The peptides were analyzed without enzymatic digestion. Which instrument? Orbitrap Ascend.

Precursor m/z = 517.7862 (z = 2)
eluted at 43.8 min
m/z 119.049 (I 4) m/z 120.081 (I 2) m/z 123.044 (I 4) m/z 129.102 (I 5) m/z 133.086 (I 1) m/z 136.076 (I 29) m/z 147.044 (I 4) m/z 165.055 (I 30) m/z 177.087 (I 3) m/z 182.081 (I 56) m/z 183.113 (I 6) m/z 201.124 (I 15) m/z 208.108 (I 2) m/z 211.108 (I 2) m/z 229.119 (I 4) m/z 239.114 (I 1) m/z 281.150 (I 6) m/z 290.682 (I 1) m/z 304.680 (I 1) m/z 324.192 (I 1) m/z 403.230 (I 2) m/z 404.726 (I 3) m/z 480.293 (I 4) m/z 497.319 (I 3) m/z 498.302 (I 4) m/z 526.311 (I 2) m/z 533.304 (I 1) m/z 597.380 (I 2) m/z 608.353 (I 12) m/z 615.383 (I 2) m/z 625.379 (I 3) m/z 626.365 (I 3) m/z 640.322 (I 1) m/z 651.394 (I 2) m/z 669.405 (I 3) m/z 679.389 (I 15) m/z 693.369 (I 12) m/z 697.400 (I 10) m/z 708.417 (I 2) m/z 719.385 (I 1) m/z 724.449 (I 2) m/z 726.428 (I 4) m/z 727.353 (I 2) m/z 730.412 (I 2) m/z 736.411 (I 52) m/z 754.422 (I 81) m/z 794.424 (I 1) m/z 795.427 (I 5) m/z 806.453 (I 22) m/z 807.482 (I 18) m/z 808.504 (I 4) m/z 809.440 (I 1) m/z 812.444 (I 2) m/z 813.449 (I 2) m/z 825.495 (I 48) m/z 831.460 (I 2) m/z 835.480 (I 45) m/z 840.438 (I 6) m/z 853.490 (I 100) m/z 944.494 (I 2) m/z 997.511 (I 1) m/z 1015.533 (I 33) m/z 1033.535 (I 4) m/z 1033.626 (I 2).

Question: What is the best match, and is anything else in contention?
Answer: EVIRQAGVY - 0.99

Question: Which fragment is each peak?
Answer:
m/z 136.076: immonium Y
m/z 182.081: y1
m/z 201.124: a2
m/z 211.108: b2-H2O
m/z 229.119: b2
m/z 281.150: y2
m/z 304.680: b5-H2O(2+)
m/z 324.192: b3-H2O
m/z 480.293: b4-H2O
m/z 497.319: int. VIRQ
m/z 498.302: b4
m/z 608.353: b5-H2O
m/z 626.365: b5
m/z 669.405: a6
m/z 679.389: b6-H2O
m/z 693.369: y6
m/z 697.400: b6
m/z 726.428: a7
m/z 736.411: b7-H2O
m/z 754.422: b7
m/z 806.453: y7
m/z 825.495: a8
m/z 835.480: b8-H2O
m/z 853.490: b8

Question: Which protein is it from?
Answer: Cytosolic 5'-nucleotidase 3A (NT5C3A, Q9H0P0), residues 212 to 220.

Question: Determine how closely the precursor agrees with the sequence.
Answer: The mass error is +2.1 ppm, as the calculated m/z is 517.7851.

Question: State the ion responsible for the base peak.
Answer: The peak at m/z 853.490 belongs to b8, i.e. the first 8 residues (EVIRQAGV), charge 1+.

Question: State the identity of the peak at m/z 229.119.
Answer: The peak at m/z 229.119 belongs to b2, i.e. the first 2 residues (EV), charge 1+.